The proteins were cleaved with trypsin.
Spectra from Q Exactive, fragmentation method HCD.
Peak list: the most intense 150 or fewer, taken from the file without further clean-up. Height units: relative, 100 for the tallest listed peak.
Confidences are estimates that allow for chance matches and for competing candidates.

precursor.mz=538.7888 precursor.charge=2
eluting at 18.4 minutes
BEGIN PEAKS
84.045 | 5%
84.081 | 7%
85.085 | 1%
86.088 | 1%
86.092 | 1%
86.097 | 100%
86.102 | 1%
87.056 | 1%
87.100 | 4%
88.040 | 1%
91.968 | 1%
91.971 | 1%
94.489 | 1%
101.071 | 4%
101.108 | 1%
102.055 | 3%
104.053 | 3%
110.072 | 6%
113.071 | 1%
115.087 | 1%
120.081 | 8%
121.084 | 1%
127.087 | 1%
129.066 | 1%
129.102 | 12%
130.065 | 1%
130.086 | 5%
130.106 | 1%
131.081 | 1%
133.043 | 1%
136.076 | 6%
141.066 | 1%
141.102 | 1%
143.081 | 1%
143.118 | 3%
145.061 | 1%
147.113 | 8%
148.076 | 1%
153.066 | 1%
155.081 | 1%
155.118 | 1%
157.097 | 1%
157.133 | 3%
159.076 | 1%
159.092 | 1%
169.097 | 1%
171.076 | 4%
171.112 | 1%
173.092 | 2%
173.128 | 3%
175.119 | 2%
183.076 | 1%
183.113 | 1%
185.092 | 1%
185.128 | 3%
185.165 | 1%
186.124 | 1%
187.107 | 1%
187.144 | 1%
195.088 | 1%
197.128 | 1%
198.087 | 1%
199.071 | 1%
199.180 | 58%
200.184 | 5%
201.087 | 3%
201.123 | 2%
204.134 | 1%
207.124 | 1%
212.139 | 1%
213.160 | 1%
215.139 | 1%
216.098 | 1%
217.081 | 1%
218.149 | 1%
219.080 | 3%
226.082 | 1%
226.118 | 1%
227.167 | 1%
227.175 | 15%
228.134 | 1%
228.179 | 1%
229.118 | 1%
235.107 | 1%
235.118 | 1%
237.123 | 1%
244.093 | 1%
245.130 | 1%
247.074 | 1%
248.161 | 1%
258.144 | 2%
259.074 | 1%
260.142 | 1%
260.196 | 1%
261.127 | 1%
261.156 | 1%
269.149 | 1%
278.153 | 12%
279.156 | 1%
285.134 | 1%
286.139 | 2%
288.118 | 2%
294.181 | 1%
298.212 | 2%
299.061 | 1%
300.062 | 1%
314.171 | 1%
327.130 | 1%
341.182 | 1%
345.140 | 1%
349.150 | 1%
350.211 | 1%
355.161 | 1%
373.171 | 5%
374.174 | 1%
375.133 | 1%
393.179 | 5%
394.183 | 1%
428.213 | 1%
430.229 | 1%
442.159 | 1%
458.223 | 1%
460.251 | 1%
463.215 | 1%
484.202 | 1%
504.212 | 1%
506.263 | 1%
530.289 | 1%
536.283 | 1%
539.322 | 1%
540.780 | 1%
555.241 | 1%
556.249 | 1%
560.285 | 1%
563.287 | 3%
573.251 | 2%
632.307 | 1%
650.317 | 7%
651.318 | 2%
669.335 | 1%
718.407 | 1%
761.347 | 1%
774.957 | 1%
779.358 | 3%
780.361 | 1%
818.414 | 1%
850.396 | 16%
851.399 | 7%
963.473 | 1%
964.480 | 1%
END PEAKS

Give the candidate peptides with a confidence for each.
  LIAESGLDMK (prob. 0.99)

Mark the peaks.
86.097 -> immonium L/I, 199.180 -> a2, 850.396 -> y8, 227.175 -> b2, 129.102 -> y1-H2O, 278.153 -> y2, 147.113 -> y1, 851.399 -> y8 iso1, 650.317 -> y6, 84.081 -> immonium K-NH3, 373.171 -> internal SGLD, 200.184 -> a2 iso1, 393.179 -> y3, 130.086 -> y1-NH3, 84.045 -> immonium E-H2O, 87.100 -> immonium L/I iso1, 185.128 -> internal IA, 219.080 -> internal DM-CO, 157.133 -> internal IA-CO, 104.053 -> immonium M, 201.087 -> internal AE, 779.358 -> y7, 102.055 -> immonium E, 563.287 -> y5, 143.118 -> internal GL-CO, 173.092 -> internal AE-CO, 286.139 -> internal GLD, 651.318 -> y6 iso1, 258.144 -> internal SGL, 298.212 -> b3, 288.118 -> internal AES, 201.123 -> internal LD-CO, 279.156 -> y2 iso1, 506.263 -> y4, 130.106 -> y1-H2O iso1, 171.112 -> internal GL, 228.179 -> b2 iso1, 88.040 -> immonium D, 780.361 -> y7 iso1, 260.142 -> y2-H2O, 229.118 -> internal LD, 199.071 -> internal ES-H2O, 963.473 -> y9, 964.480 -> y9 iso1, 761.347 -> y7-H2O, 145.061 -> internal SG, 314.171 -> internal IAE, 101.108 -> immonium K, 85.085 -> immonium K-NH3 iso1, 247.074 -> internal DM, 345.140 -> internal AESG, 394.183 -> y3 iso1, 217.081 -> internal ES, 632.307 -> y6-H2O, 374.174 -> internal SGLD iso1, 261.127 -> y2-NH3, 183.076 -> internal AE-H2O

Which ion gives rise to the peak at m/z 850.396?
m/z 850.396 is y8: the last 8 residues (AESGLDMK), charge 1+.

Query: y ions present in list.
y1, y2, y3, y4, y5, y6, y7, y8 and y9.

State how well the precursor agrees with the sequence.
+4.4 ppm, based on a calculated m/z of 538.7864.

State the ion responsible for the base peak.
Assignment for m/z 86.097: immonium L/I, i.e. the immonium ion of leucine or isoleucine.